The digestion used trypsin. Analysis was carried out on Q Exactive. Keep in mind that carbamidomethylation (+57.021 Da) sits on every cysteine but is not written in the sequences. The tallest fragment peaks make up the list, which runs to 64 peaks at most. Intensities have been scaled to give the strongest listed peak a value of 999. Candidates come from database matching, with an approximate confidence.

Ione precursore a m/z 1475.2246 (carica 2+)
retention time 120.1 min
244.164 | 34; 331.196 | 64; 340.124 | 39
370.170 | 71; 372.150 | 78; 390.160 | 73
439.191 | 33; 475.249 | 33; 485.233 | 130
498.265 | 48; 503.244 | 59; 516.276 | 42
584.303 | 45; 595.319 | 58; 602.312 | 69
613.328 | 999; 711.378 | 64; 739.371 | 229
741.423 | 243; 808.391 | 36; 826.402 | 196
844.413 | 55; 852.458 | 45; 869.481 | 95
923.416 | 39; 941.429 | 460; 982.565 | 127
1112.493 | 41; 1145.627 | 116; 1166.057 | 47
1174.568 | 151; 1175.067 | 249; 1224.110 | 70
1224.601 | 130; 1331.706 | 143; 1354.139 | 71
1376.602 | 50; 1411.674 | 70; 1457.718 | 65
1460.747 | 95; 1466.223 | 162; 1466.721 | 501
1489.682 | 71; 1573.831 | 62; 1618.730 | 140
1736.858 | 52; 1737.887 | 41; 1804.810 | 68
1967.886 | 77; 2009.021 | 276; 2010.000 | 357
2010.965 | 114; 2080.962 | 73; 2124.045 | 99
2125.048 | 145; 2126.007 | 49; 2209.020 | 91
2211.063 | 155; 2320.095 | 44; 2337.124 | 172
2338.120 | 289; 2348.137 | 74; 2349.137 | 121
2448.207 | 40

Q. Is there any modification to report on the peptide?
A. Yes, it carries deamidation on N9.

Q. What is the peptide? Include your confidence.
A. SSQSIVHSN(+0.98)GNTYLEWYLQKPGQSPK (secure)

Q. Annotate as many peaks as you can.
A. 244.164 y2; 331.196 y3; 340.124 internal-HSN(+0.98); 370.170 internal-PGQS; 372.150 b4-H2O; 390.160 b4; 439.191 internal-VHSN(+0.98); 475.249 a5; 485.233 b5-H2O; 498.265 y5-H2O; 503.244 b5; 516.276 y5; 584.303 b6-H2O; 595.319 y6-H2O; 602.312 b6; 613.328 y6; 711.378 a7; 739.371 b7; 741.423 y7; 808.391 b8-H2O; 826.402 b8; 852.458 y8-NH3; 869.481 y8; 923.416 b9-H2O; 941.429 b9; 982.565 y9; 1112.493 b11; 1145.627 y10; 1166.057 y20-NH3(2+); 1174.568 y20(2+); 1175.067 y20(2+) iso1; 1224.110 y21(2+); 1331.706 y11; 1376.602 b13; 1460.747 y12; 1466.223 precursor-H2O(2+); 1466.721 precursor-H2O(2+) iso1; 1489.682 b14; 1573.831 y13; 1618.730 b15; 1804.810 b16; 1967.886 b17; 2009.021 y17; 2080.962 b18; 2124.045 y18; 2125.048 y18 iso1; 2209.020 b19; 2211.063 y19; 2320.095 b20-NH3; 2337.124 b20; 2338.120 b20 iso1; 2348.137 y20; 2349.137 y20 iso1

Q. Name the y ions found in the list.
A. y2, y3, y5, y6, y7, y8, y9, y10, y11, y12, y13, y17, y18, y19, y20 and y21.